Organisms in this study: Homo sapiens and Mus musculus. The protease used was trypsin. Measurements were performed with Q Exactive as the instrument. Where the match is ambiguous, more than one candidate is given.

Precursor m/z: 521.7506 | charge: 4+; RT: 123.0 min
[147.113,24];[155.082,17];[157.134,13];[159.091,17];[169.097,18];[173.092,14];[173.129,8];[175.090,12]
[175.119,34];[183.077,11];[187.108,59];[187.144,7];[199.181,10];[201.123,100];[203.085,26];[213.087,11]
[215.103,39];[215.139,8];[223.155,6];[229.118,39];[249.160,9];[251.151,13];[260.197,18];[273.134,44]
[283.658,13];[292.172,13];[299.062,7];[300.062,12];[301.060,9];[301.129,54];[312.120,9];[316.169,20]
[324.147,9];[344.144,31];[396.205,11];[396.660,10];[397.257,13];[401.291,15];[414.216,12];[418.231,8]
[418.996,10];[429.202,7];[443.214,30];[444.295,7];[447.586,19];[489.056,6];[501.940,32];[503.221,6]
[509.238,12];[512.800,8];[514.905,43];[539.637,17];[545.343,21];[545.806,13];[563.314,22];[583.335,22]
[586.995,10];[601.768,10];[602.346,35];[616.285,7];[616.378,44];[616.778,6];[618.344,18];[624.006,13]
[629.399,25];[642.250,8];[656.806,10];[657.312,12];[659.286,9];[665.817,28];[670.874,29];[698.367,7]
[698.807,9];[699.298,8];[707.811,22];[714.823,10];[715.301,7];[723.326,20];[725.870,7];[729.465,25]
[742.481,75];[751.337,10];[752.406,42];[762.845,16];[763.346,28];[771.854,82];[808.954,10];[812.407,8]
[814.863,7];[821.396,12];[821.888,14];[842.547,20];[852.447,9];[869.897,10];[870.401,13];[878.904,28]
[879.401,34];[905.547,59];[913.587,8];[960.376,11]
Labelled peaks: -
Best match: unknown
Precursor neutral mass: 2082.973 Da